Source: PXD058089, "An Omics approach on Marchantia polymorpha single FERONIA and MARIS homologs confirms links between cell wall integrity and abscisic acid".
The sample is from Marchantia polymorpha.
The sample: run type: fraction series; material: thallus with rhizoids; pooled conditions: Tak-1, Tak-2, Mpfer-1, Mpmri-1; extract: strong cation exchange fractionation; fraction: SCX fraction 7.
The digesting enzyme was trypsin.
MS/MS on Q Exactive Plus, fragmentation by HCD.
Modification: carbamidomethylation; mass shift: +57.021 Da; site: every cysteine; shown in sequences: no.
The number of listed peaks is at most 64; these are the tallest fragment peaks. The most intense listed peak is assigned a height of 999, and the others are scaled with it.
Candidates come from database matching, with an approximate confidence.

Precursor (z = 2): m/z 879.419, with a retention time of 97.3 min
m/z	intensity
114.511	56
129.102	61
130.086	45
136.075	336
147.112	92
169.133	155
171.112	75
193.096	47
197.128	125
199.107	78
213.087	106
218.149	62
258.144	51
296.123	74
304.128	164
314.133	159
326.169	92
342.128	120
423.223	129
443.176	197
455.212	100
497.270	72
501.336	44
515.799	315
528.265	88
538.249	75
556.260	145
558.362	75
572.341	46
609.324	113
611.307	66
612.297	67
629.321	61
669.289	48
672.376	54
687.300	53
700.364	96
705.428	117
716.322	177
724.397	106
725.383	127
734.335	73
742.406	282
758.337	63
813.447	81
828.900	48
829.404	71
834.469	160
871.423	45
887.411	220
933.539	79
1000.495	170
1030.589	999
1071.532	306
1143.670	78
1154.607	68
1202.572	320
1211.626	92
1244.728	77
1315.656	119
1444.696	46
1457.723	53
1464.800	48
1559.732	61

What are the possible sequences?
1. TPDELMAIYDSVFEK - near certain, 99%

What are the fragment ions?
y(1) (147.112) | y(3) (423.223) | y(5) (609.324) | y(7) (887.411) | y(8) (1000.495) | y(9) (1071.532) | y(10) (1202.572) | y(11) (1315.656) | y(12) (1444.696) | y(13) (1559.732) | y(14)²⁺ (828.900) | b(2) (199.107) | b(3) (314.133) | b(4) (443.176) | b(5) (556.260) | b(6) (687.300) | b(7) (758.337) | b(8) (871.423) | y(1)-H2O (129.102) | y(1)-NH3 (130.086) | y(2)-H2O (258.144) | b(3)-H2O (296.123) | b(5)-H2O (538.249) | b(6)-H2O (669.289) | a(2) (171.112) | a(5) (528.265) | internal PDE (342.128) | internal PDEL (455.212) | imm. Y (136.075) | y(14)²⁺ M+1 (829.404)

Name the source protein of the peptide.
EF-hand domain-containing protein (AXG93_1027s1020, A0A176W318), residues 66 to 80.